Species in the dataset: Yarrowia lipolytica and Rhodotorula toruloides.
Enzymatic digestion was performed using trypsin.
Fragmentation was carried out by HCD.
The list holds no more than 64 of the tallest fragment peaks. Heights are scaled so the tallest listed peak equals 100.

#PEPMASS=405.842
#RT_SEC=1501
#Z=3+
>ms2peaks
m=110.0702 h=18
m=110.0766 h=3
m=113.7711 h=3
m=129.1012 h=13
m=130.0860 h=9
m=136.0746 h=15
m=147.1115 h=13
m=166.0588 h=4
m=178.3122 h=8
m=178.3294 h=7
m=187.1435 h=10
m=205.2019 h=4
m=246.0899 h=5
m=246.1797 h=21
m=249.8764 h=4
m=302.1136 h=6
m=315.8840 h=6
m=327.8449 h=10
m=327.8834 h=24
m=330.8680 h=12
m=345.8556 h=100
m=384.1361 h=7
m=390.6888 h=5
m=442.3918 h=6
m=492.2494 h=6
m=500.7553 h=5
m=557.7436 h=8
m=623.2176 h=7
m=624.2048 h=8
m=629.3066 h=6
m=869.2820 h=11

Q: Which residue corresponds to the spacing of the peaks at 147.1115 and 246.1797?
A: The gap amounts to 99.0682; the matching residue is valine (V) at residue mass 99.0684.

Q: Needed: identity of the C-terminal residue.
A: Lysine, written K.

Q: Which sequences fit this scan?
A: TC[+125.0477]QEHMDVK
Certainty: firm, 99%

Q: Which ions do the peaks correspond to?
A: 110.0702 is imm H, 129.1012 is y1-H2O, 130.0860 is y1-NH3, 147.1115 is y1, 246.1797 is y2, 302.1136 is a2, 384.1361 is int(HMD), 492.2494 is y4, 557.7436 is y8++, 629.3066 is y5

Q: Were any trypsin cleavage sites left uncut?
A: No.